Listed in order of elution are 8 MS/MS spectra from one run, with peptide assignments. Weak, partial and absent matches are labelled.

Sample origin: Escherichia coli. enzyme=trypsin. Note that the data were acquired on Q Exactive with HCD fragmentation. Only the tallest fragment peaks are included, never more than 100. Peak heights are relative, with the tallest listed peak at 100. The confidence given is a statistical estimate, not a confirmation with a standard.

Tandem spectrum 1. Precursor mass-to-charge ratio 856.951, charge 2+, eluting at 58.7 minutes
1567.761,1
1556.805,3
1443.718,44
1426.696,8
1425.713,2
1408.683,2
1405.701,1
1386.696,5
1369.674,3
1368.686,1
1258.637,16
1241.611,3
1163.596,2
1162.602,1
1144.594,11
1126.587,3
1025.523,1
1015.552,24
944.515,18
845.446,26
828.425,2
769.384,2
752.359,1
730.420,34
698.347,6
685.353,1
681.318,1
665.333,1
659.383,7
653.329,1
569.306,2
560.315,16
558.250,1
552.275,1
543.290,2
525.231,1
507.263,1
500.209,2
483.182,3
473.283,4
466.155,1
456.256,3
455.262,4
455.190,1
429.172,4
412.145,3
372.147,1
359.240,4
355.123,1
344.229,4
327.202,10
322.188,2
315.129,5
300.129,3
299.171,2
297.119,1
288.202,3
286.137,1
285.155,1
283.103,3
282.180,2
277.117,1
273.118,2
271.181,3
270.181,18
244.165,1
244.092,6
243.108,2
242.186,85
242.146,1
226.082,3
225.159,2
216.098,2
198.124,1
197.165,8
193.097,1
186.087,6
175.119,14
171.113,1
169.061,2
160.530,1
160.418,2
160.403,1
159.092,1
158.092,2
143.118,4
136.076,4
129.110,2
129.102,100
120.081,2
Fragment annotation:
y1 +R: 175.12
y2 +I: 288.20
y3 +A: 359.24
y4 +N: 473.28
y5 +S: 560.32
y6 +V: 659.38
y7 +A: 730.42
y8 +D: 845.45
y9 +V: 944.52
y10 +A: 1015.55
y11 +E: 1144.59
y12 +N: 1258.64
y13 +Q: 1386.70
y14 +G: 1443.72
y15 +I: 1556.81
b2 +[Carbamidomethyl]-VI: 270.18
b3 +G: 327.20
b4 +Q: 455.26
b5 +N: 569.31
b6 +E: 698.35
b7 +A: 769.38
y1-NH3: 158.09
y4-NH3: 456.26
y5-NH3: 543.29
y8-NH3: 828.43
y11-H2O: 1126.59
y12-NH3: 1241.61
y13-H2O: 1368.69
y13-NH3: 1369.67
y14-NH3: 1426.70
b5-NH3: 552.28
b6-NH3: 681.32
b7-NH3: 752.36
a1: 129.10
a2: 242.19
int IG-CO: 143.12
int IG: 171.11
int GQ: 186.09
int NE-CO: 216.10
int NE-H2O: 226.08
int QN: 243.11
int NE: 244.09
int SNA: 273.12
int NEA-H2O: 297.12
int IGQ: 299.17
int GQN: 300.13
int NEA: 315.13
int GQNE: 429.17
First choice: [Carbamidomethyl]-VIGQNEAVDAVSNAIR (leaning)

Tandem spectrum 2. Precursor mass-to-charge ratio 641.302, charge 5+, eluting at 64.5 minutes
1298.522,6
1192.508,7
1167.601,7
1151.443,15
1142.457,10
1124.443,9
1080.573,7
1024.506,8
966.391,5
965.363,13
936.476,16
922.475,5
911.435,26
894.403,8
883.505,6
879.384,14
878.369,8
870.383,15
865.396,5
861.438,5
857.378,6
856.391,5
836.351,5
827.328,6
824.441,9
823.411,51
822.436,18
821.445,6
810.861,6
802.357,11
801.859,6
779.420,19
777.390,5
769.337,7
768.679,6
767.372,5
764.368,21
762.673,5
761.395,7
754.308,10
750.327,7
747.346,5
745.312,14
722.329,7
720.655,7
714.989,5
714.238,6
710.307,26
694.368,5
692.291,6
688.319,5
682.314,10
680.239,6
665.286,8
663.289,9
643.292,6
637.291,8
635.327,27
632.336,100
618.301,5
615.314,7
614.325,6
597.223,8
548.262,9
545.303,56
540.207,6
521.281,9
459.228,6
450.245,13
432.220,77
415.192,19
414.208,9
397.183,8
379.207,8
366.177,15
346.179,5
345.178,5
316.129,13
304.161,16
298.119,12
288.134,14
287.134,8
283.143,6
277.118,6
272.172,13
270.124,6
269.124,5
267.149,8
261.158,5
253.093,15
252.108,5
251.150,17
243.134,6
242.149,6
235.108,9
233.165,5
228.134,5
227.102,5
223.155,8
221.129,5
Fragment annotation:
y2 +ER: 304.16
y3 +Q: 432.22
y4 +L: 545.30
y5 +S: 632.34
y9: 1024.51
b2 +EW: 316.13
b9: 1142.46
b13++: 810.86
b14++ +H: 879.38
b16+++ +IG: 643.29
b22+++: 857.38
y2-NH3: 287.13
y3-H2O: 414.21
y3-NH3: 415.19
y5-H2O: 614.33
y5-NH3: 615.31
y6-H2O: 761.40
b2-H2O: 298.12
b4-H2O: 548.26
b5-H2O: 663.29
b6-H2O: 750.33
b9-H2O: 1124.44
b12-H2O++: 745.31
b13-H2O++: 801.86
b14-H2O++: 870.38
a2: 288.13
int LH-CO: 223.16
int FS: 235.11
int LQ: 242.15
int LH: 251.15
int HD: 253.09
int LHD: 366.18
b13-H2O++ isotope: 802.36
First choice: EWLHDSQMDLHDIHIGYSSGTFSLQER picked at isotope +1 (fairly confident)
Modifications: none | Intensity explained: 47% | Backbone bonds with an ion: 10 of 26 | From protein: Biosynthetic arginine decarboxylase (speA, Q8XCX9) | Order taken from the database: E1-W2, L3-D9, L10-I13, I15-G16, Y17-S18, S19-F22, E26-R27

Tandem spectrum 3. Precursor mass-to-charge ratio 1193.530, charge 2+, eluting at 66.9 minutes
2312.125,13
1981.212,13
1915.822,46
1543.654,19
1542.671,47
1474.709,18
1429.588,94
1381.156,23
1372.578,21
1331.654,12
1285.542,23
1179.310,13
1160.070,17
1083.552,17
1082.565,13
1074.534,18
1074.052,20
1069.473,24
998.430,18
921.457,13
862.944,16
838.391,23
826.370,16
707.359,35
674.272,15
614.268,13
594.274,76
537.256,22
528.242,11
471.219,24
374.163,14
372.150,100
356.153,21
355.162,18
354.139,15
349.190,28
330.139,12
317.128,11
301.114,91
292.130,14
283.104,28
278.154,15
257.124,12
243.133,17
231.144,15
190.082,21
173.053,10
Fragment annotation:
y2 +MK: 278.15
y3 +A: 349.19
y5 +GM: 537.26
y6 +G: 594.27
y7 +L: 707.36
y8 +M: 838.39
y9 +C[Carbamidomethyl]: 998.43
y10 +A: 1069.47
y12 +SE: 1285.54
y13 +S: 1372.58
y14 +G: 1429.59
y15 +I: 1542.67
y19: 1915.82
b2 +N[Deamidated]G: 173.05
b3 +Q: 301.11
b4 +A: 372.15
b5 +V: 471.22
b6 +G: 528.24
b3-H2O: 283.10
b4-H2O: 354.14
b9-H2O: 826.37
int GQA: 257.12
int GGMA: 317.13
First choice: N[Deamidated]GQAVGTNTIGSSEAC[Carbamidomethyl]MLGGMAMK (confident)
Modifications: deamidation on N1 and carbamidomethylation on C16 | Intensity explained: 67% | Backbone bonds with an ion: 17 of 23 | Order taken from the database: N1-G2, T7-T9, S13-E14, G20-M21, M23-K24

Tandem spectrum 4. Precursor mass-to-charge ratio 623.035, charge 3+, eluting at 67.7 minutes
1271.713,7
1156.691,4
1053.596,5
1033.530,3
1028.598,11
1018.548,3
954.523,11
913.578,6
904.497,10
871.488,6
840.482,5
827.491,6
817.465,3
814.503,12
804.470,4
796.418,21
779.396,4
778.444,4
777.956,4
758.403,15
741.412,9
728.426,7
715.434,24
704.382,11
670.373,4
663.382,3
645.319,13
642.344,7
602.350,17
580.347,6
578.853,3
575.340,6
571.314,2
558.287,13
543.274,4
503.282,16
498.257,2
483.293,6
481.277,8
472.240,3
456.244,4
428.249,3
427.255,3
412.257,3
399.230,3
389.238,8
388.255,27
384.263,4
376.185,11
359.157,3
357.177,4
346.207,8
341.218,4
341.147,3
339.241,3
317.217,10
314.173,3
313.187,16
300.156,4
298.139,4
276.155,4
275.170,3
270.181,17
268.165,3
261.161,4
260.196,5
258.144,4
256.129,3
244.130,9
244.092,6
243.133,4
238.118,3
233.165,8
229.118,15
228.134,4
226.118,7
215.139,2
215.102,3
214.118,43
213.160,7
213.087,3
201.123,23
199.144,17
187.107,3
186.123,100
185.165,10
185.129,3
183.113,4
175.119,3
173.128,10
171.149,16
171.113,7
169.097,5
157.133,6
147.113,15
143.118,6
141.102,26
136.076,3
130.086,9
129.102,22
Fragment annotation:
y1 +K: 147.11
y2 +L: 260.20
y3 +G: 317.22
y4 +A: 388.26
y5 +D: 503.28
y6 +V: 602.35
y7 +L: 715.43
y8 +V: 814.50
y9 +V: 913.58
y10 +D: 1028.60
y11 +K: 1156.69
y11++: 578.85
y12 +D: 1271.71
y14++ +AI: 728.43
y15++ +V: 777.96
y16++ +V: 827.49
b2 +[Carbamidomethyl]-GV: 214.12
b3 +V: 313.19
b4 +V: 412.26
b5 +A: 483.29
b9: 954.52
b10 +V: 1053.60
y1-H2O: 129.10
y1-NH3: 130.09
a2: 186.12
a4: 384.26
int VA-CO: 143.12
int AI-CO: 157.13
int VA: 171.11
int VV-CO: 171.15
int AI: 185.13
int VL-CO: 185.17
int DV-CO: 187.11
int VV: 199.14
int ID-CO: 201.12
int VL: 213.16
int DV: 215.10
int ID: 229.12
int DAG: 244.09
int DK: 244.13
int VVA: 270.18
int AID: 300.16
int DVV: 314.17
int DAGL: 357.18
int DKD: 359.16
int DVVL: 427.26
int AIDK: 428.25
int IDKD: 472.24
First choice: [Carbamidomethyl]-GVVVAIDKDVVLVDAGLK (leaning)

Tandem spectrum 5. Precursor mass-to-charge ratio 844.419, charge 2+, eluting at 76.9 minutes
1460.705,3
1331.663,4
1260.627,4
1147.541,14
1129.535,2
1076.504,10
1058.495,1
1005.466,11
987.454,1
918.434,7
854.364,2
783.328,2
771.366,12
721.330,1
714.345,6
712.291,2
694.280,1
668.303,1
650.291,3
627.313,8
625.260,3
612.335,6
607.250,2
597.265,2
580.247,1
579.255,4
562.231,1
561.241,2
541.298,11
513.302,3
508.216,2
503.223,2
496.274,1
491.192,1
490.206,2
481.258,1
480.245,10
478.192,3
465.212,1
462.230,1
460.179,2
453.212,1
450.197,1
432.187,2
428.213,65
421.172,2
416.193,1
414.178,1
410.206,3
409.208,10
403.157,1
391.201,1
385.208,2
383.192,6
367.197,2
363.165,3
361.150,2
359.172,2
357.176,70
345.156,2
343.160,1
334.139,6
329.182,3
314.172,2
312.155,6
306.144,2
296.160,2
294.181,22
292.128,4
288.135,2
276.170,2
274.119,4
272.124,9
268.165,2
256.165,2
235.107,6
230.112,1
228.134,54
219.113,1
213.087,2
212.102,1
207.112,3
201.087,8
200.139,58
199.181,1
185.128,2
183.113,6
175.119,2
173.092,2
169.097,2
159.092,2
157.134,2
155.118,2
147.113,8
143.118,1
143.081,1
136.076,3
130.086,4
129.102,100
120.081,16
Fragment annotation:
y1 +K: 147.11
y2 +F: 294.18
y3 +D: 409.21
y4 +A: 480.25
y5 +F: 627.31
y6 +S: 714.35
y7 +G: 771.37
y8 +F: 918.43
y9 +S: 1005.47
y10 +A: 1076.50
y11 +A: 1147.54
y12 +I: 1260.63
y13 +A: 1331.66
y14 +E: 1460.71
b2 +[Carbamidomethyl]-VA: 228.13
b3 +E: 357.18
b4 +A: 428.21
b5 +I: 541.30
b6 +A: 612.34
y1-NH3: 130.09
y2-H2O: 276.17
y3-H2O: 391.20
y4-H2O: 462.23
y9-H2O: 987.45
y10-H2O: 1058.50
y11-H2O: 1129.54
b4-H2O: 410.21
a1: 129.10
a2: 200.14
a3: 329.18
a5: 513.30
int AA: 143.08
int AI-CO: 157.13
int AE-CO: 173.09
int AI: 185.13
int AE: 201.09
int SF-CO: 207.11
int AAS-H2O: 212.10
int FA: 219.11
int AAS: 230.11
int SF: 235.11
int AIA: 256.17
int AEA: 272.12
int SFG-H2O: 274.12
int ASF-H2O: 288.14
int SFG: 292.13
int EAI-H2O: 296.16
int ASF: 306.14
int EAI: 314.17
int FAD: 334.14
int ASFG: 363.17
int AEAI: 385.21
int SFAD: 421.17
immonium F: 120.08
First choice: [Carbamidomethyl]-VAEAIAASFGSFADFK (leaning)

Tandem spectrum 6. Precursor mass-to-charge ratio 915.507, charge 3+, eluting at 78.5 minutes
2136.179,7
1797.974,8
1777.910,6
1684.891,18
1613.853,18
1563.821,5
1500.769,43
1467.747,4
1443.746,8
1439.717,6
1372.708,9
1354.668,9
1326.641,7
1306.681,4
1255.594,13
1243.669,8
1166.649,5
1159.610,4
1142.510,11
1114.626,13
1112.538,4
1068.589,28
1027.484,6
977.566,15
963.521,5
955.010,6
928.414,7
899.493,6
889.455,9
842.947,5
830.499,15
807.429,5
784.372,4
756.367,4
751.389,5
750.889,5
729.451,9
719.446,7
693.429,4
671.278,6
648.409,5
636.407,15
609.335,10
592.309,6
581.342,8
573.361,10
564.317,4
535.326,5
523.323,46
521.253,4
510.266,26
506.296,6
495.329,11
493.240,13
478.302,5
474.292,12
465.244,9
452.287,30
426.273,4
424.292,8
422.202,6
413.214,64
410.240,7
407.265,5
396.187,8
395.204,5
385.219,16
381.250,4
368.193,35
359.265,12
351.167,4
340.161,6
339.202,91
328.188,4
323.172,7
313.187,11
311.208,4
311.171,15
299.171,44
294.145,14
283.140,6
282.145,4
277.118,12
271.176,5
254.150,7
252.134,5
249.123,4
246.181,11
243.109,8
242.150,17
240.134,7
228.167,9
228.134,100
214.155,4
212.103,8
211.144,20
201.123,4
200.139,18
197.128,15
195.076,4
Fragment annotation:
y2 +VK: 246.18
y3 +L: 359.27
y4 +D: 474.29
y5 +V: 573.36
y7 +GV: 729.45
y8 +T: 830.50
y9 +F: 977.57
y10 +H: 1114.63
y11 +E: 1243.67
y12 +E: 1372.71
y13 +A: 1443.75
y14 +G: 1500.77
y14++: 750.89
y15 +I: 1613.85
y15++: 807.43
y16 +A: 1684.89
y16++: 842.95
y17 +L: 1797.97
y17++: 899.49
y18++ +Q: 963.52
y20 +PL: 2136.18
y20++: 1068.59
y22++ +PV: 1166.65
b2 +[Carbamidomethyl]-LG: 228.13
b3 +A: 299.17
b4 +N: 413.21
b5 +P: 510.27
b6 +V: 609.34
y18-NH3++: 955.01
b4-H2O: 395.20
b4-NH3: 396.19
b5-NH3: 493.24
b6-NH3: 592.31
a2: 200.14
a3: 271.18
a4: 385.22
a6: 581.34
int PV: 197.13
int PL: 211.14
int NP: 212.10
int LQ-CO: 214.16
int LQ: 242.15
int GAN: 243.11
int FT: 249.12
int ANP: 283.14
int NPV: 311.17
int QLA: 313.19
int VDL: 328.19
int PLQ: 339.20
int GANP: 340.16
int PVPL: 407.27
int LQLA: 426.27
int PLQL: 452.29
int PLQLA: 523.32
int PVPLQ: 535.33
int PLQLAI: 636.41
int PVPLQL: 648.41
y14++ isotope: 751.39
First choice: [Carbamidomethyl]-LGANPVPLQLAIGAEEHFTGVVDLVK (leaning)

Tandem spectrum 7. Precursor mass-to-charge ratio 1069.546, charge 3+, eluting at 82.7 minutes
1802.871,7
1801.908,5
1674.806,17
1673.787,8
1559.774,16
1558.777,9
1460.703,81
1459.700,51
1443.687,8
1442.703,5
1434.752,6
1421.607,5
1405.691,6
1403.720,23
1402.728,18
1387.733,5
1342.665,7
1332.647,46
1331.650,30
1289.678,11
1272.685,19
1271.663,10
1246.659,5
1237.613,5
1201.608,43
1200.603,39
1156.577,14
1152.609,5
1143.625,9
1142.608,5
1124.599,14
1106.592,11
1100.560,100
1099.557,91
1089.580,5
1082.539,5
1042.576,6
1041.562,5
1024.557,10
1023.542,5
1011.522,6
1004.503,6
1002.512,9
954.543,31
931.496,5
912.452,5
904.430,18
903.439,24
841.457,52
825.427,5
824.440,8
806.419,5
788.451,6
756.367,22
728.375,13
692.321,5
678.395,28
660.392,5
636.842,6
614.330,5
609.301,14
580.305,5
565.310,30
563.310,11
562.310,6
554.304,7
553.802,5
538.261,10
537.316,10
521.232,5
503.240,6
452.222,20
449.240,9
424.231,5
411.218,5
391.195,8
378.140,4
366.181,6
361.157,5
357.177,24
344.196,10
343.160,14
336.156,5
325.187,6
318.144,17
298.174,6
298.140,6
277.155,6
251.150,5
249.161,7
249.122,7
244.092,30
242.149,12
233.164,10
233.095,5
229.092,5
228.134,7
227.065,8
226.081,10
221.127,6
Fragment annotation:
y3 +TDR: 391.20
y4 +F: 538.26
y5 +A: 609.30
y6 +F: 756.37
y7 +F: 903.44
y8 +V: 1002.51
y9 +P: 1099.56
y10 +T: 1200.60
y11 +M: 1331.65
y13 +GA: 1459.70
y14 +V: 1558.78
y15 +D: 1673.79
b2 +IN: 228.13
b4 +SH: 452.22
b5 +L: 565.31
b6 +L: 678.40
b7 +Y: 841.46
b8 +I: 954.54
b9 +S: 1041.56
b10 +T: 1142.61
b11 +F: 1289.68
y4-NH3: 521.23
y9-NH3: 1082.54
y13-NH3: 1442.70
b3-NH3: 298.14
b6-H2O: 660.39
b7-NH3: 824.44
b9-NH3: 1024.56
b10-H2O: 1124.60
b10-NH3++: 563.31
b11-H2O: 1271.66
b11-NH3: 1272.69
b11-NH3++: 636.84
a4: 424.23
a5: 537.32
int TF-CO: 221.13
int MT: 233.10
int IQ: 242.15
int QD: 244.09
int TF: 249.12
int LY-CO: 249.16
int HL: 251.15
int LY: 277.16
int TPV: 298.17
int STF-H2O: 318.14
int STF: 336.16
int QDV: 343.16
int PVF: 344.20
int IQD: 357.18
int GAMT: 361.16
int FFA: 366.18
int ISTF: 449.24
y9 isotope: 1100.56
y10 isotope: 1201.61
y11 isotope: 1332.65
y13 isotope: 1460.70
y14 isotope: 1559.77
First choice: INSHLLYISTFIQDVGAMTPVFFAFTDR picked at isotope +3 (fairly confident) / INSHLLYISTFIQ[Deamidated]DVGAMTPVFFAFTDR picked at isotope +2 (doubtful)
The extra dalton could be deamidation or an isotope peak.
Modifications: none | Intensity explained: 77% | Backbone bonds with an ion: 21 of 27 | From protein: NADH-quinone oxidoreductase subunit C/D (nuoC, Q8XCW9) | Order taken from the database: I1-N2, S3-H4, I12-Q13, G16-A17, T26-R28

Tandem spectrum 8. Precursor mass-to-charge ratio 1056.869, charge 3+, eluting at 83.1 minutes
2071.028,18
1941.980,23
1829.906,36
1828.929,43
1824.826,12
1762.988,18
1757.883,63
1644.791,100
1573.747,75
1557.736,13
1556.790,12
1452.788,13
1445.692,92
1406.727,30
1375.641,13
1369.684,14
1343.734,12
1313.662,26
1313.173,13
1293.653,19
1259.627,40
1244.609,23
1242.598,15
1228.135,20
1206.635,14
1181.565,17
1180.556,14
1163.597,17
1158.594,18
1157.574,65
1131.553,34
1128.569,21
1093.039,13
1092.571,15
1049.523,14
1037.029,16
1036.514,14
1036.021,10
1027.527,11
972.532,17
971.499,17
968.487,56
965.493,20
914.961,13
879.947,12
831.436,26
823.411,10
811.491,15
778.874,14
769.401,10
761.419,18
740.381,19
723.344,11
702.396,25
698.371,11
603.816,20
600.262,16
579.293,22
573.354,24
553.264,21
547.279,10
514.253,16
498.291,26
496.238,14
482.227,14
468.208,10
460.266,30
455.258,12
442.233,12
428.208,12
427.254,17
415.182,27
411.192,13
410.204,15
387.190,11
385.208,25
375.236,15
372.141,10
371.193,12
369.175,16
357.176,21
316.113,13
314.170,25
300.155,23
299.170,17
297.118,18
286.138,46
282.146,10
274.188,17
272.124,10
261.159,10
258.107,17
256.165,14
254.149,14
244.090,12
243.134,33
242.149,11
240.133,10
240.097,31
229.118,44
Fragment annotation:
y2 +VR: 274.19
y3 +W: 460.27
y4 +L: 573.35
y5 +E: 702.40
y6 +E: 831.44
y7 +H: 968.49
y8 +Y: 1131.55
y9 +Q: 1259.63
y10 +W: 1445.69
y10++: 723.34
y11 +Q: 1573.75
y12 +A: 1644.79
y13 +L: 1757.88
y14 +A: 1828.93
y14++: 914.96
y15 +L: 1941.98
y15++: 971.50
y16 +E: 2071.03
y16++: 1036.02
y17++ +L: 1092.57
y19++ +AA: 1163.60
y20++ +E: 1228.14
y22++ +GL: 1313.17
b3 +ADV: 286.14
b4 +E: 415.18
b6 +QG: 600.26
y9-NH3: 1242.60
y11-NH3++: 778.87
y16-NH3++: 1027.53
a4: 387.19
int VE: 229.12
int EQ-H2O: 240.10
int LE: 243.13
int AAL: 256.17
int EQ: 258.11
int EAA: 272.12
int GLE-H2O: 282.15
int QGL: 299.17
int GLE: 300.16
int LEA: 314.17
int VEQ: 357.18
int GLEA: 371.19
int LEAA: 385.21
int ALEL: 427.25
y16++ isotope: 1036.51
First choice: ADVEQGLEAALELALAQWQYHEELWVR picked at isotope +1 (confident)
Modifications: none | Intensity explained: 58% | Backbone bonds with an ion: 22 of 26 | From protein: Inorganic triphosphatase (ygiF, P30871) | Order taken from the database: A1-V3, V26-R27